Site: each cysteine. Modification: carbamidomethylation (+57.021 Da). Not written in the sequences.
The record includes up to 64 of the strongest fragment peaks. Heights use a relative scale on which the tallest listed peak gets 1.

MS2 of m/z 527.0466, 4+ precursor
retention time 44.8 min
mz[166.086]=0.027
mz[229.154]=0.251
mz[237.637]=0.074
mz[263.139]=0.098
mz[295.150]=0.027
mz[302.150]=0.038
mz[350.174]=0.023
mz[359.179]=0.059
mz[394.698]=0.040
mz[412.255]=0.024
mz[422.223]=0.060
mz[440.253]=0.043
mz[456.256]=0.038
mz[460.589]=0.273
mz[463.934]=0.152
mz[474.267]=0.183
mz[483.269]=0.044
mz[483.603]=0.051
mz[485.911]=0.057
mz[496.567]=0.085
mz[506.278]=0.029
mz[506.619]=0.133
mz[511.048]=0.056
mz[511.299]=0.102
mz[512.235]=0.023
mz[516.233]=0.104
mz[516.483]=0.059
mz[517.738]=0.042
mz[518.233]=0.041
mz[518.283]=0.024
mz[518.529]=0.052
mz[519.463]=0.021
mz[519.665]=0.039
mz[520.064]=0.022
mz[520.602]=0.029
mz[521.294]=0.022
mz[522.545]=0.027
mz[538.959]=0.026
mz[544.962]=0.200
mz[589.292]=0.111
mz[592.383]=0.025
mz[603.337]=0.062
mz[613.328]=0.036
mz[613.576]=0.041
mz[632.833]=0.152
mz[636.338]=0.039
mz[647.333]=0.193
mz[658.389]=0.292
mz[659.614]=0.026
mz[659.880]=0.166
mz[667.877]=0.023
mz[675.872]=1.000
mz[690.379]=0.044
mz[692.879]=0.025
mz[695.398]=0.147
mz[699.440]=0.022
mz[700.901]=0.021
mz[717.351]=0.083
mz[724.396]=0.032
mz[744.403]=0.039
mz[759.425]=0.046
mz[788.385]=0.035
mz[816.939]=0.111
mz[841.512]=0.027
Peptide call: AAEKKLSLPADM(+15.99)LEVAKKF - high, 90%
Molecular formula: C95H161N23O28S
Explained intensity: 10%
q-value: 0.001
Species: Chlamydomonas reinhardtii
Residues whose order the peaks leave open: A1-L8, P9-M12, V15-K18
Peaks accounted for: [(166.09, "y1"), (592.38, "y5"), (632.83, "y11++"), (422.22, "y11+++"), (841.51, "b8"), (636.34, "b12++"), (692.88, "b13++"), (412.26, "b8-H2O++"), (511.05, "parent-CH4SO++++"), (522.55, "parent-H2O++++"), (511.30, "parent-CH4SO++++ M+1")]

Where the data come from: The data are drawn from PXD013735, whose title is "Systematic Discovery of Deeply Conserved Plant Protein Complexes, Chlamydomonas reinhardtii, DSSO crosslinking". Taxon: Chlamydomonas reinhardtii. Experimental condition: run type: fraction series; strain: UTEX 90; material: whole-cell native extract; treatment: DSSO crosslinking (0.5 mM, 1 hour); extract: size exclusion chromatography fraction of native extract; fraction: SEC fraction 6. The protein sample was treated with chymotrypsin for digestion. Fragmentation: CID; instrument: Orbitrap Fusion Lumos.